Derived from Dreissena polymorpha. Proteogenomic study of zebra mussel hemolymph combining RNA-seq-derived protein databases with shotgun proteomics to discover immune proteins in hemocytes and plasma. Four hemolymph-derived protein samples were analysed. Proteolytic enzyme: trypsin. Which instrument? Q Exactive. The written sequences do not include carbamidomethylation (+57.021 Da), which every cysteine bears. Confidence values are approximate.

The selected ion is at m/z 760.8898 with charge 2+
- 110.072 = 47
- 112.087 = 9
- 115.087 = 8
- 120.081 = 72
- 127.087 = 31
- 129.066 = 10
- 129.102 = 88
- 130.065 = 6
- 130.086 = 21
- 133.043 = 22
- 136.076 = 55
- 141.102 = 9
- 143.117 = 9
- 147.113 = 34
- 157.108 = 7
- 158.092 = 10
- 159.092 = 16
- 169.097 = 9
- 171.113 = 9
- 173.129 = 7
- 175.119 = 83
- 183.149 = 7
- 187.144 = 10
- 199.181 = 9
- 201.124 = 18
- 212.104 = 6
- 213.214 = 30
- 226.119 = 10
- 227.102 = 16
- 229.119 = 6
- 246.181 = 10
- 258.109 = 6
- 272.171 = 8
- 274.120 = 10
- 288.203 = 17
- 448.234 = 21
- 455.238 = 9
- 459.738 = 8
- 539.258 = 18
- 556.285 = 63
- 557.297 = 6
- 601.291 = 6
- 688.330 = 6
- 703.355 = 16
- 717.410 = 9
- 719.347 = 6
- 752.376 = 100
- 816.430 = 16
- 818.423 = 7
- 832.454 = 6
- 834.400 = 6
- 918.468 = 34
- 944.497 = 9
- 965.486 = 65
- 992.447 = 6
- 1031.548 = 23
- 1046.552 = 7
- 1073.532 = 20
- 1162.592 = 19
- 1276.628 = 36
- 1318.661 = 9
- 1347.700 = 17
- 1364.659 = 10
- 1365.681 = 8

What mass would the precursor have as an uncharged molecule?
1519.765 Da, which is the difference m/z − 1.00728 multiplied by 2.

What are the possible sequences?
* RGNIDFLQECLR: 90%

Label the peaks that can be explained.
175.119 y1 | 288.203 y2 | 448.234 y3 | 818.423 y6 | 965.486 y7 | 1364.659 y11 | 556.285 b5 | 703.355 b6 | 816.430 b7 | 944.497 b8 | 1073.532 b9 | 157.108 y1-18 | 158.092 y1-17 | 539.258 b5-17 | 752.376 prec-17^2 | 201.124 ID-28 internal | 229.119 ID internal | 258.109 QE internal | 274.120 CL internal | 112.087 immonium R-17 | 120.081 immonium F | 133.043 immonium C(cam)

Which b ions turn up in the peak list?
b5, b6, b7, b8 and b9.

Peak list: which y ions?
y1, y2, y3, y6, y7 and y11.